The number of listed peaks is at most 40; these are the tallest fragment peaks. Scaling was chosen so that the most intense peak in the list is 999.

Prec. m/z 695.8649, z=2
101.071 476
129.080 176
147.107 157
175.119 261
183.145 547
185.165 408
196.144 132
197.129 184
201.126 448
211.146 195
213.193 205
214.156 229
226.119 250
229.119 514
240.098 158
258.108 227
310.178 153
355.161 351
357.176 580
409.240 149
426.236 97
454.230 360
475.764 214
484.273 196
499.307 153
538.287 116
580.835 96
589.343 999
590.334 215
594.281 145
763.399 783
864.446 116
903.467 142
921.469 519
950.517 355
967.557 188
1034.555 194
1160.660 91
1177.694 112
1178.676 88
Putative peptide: VEQIGTPQEVYK, probability 99%
Modified residues: none; Formula: C62H99N15O21; Precursor error: +0.9 ppm; Matched intensity: 45%; Backbone bonds with an ion: 8 of 11; Protein match: Sugar ABC transporter, ATP-binding protein (msmK, A0A0H2UQW6); Protein positions: 224-235; Species: Streptococcus pneumoniae
Labelled peaks:
mz,ion
101.071,Q immonium
201.126,a(2)
229.119,b(2)
310.178,y(2)
355.161,int PQE
357.176,b(3)
409.240,y(3)
454.230,int PQEV
538.287,y(4)
763.399,y(6)
864.446,y(7)
903.467,y(8)-H2O
921.469,y(8)
1034.555,y(9)

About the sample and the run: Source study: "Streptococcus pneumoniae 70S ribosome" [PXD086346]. Species sampled: Streptococcus pneumoniae TIGR4. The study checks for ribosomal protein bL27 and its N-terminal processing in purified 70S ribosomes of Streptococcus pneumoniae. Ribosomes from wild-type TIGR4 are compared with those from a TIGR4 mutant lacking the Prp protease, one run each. Sample conditions: strain: TIGR4; material: purified 70S ribosome; genotype: wild type; extract: in-gel trypsin digest, three gel slices. Protein cleavage by trypsin. Data were collected on Q Exactive HF.